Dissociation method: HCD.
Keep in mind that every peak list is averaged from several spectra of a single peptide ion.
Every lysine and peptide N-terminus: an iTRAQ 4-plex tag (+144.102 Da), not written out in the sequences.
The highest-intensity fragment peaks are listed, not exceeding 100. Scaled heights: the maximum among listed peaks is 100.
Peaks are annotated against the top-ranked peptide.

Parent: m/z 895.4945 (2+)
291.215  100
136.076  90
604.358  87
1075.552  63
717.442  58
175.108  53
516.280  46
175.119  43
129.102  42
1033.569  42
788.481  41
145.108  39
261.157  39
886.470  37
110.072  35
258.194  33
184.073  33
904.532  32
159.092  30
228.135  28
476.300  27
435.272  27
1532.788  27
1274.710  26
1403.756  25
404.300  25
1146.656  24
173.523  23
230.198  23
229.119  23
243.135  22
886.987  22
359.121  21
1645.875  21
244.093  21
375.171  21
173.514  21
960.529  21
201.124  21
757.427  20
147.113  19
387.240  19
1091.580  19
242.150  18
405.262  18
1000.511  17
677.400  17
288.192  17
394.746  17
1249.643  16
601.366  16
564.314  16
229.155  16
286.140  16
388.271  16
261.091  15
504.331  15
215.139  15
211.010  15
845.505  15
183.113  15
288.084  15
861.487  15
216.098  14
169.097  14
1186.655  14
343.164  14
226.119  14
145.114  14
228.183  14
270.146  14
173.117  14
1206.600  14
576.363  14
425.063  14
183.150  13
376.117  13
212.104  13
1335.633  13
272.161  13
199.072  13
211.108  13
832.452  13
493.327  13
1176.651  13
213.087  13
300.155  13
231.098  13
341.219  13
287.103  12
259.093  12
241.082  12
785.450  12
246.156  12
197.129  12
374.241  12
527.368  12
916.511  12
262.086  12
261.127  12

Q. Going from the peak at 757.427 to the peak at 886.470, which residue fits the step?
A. For a gap of 129.043, the match is glutamate (E), with residue mass 129.043.

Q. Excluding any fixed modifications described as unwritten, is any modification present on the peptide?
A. No reportable modification.

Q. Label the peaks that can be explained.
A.
- 516.280: b3
- 175.119: y1
- 1033.569: y8
- 145.108: tag ion
- 886.470: b6
- 258.194: b1
- 904.532: y7
- 435.272: y3
- 1532.788: y12
- 1274.710: y10
- 1403.756: y11
- 1146.656: y9
- 230.198: a1
- 886.987: p-NH3 2+
- 757.427: b5
- 387.240: b2
- 1000.511: b7
- 677.400: y5
- 564.314: y4
- 341.219: internal-NLI

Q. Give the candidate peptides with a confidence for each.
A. LEEQLENLIEFIR 0.99

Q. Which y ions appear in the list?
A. y1, y3, y4, y5, y7, y8, y9, y10, y11 and y12.

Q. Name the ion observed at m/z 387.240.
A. Peak at m/z 387.240, assigned b2: the first 2 residues (LE), charge 1+.